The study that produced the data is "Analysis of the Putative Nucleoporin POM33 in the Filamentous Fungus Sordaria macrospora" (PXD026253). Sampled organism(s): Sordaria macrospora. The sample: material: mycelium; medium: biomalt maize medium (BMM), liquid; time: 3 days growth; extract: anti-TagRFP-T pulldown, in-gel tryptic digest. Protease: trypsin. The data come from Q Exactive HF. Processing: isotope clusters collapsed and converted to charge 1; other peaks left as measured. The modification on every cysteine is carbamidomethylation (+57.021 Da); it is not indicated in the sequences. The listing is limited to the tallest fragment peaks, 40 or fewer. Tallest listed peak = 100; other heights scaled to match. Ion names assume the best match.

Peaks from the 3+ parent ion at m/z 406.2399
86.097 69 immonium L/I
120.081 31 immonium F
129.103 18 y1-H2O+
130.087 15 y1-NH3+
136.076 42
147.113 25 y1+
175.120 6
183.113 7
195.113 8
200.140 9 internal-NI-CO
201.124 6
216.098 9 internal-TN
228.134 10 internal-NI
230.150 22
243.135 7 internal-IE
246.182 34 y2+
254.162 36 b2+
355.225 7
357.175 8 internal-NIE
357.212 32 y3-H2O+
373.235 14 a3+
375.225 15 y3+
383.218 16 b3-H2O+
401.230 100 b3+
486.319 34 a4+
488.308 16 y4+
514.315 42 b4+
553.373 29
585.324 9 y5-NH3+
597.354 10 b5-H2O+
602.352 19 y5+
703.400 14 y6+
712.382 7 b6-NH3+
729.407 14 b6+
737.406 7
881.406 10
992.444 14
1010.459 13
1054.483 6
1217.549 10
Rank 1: RPFLTNIEVK - 0.99
Modifications: none
Molecular formula: C56H93N15O15
Calculated mass: 1215.6976 Da
Protein: Dolichyl-diphosphooligosaccharide--protein glycosyltransferase subunit WBP1 (SMACR_01348, A0A8S8ZQY6)
Order not shown by the fragments: R1-P2